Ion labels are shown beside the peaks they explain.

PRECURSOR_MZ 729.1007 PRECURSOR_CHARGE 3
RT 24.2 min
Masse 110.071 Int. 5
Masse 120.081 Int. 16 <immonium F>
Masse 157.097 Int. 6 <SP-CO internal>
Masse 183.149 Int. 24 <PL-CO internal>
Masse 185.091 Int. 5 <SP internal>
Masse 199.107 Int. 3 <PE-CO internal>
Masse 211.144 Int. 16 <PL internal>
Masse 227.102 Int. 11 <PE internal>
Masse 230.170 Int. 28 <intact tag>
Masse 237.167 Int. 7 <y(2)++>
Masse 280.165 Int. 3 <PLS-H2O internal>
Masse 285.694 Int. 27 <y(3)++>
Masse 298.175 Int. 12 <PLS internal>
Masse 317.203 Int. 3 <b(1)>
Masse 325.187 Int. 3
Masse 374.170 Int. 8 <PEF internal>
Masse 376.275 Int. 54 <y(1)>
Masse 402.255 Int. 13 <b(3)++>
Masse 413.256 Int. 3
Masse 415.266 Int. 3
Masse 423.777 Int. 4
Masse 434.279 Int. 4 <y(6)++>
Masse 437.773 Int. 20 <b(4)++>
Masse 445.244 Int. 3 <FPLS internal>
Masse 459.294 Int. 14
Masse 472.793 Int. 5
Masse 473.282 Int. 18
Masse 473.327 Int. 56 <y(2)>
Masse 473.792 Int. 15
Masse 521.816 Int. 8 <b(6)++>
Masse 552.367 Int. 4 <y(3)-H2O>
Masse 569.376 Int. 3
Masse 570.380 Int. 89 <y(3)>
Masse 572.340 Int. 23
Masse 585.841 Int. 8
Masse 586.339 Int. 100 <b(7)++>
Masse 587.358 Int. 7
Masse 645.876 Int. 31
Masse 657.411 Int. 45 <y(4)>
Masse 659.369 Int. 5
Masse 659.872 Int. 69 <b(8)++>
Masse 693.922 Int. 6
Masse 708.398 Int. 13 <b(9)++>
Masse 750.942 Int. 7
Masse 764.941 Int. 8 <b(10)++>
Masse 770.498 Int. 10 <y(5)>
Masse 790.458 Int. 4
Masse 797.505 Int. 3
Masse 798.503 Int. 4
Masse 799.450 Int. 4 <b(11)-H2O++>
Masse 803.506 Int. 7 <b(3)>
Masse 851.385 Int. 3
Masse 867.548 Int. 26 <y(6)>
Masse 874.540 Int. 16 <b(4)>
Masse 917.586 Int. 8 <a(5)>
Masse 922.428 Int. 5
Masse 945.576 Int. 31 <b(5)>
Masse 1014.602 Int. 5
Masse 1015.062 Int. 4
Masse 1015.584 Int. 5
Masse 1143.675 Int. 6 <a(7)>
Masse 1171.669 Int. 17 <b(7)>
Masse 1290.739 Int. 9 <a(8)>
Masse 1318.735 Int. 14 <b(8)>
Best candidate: (+229.16)-SK(+229.16)EAAPEFPLSPPK(+229.16) - 0.99
Modifications: a TMT 6/10/11-plex tag on the N-terminus, a TMT 6/10/11-plex tag on K2 and a TMT 6/10/11-plex tag on K14 | Calculated mass: 2184.2763 Da | Error: +1.8 ppm | Matched intensity: 81% | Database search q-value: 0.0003 | Measured neutral mass: 2184.280 Da | Residues the ladder does not order: K2-E3

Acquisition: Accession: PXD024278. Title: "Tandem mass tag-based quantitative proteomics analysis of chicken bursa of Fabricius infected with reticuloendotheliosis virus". The biological source of the sample is Gallus gallus. Peptides were produced with trypsin as the protease. Data were collected with HCD fragmentation on Q Exactive Plus.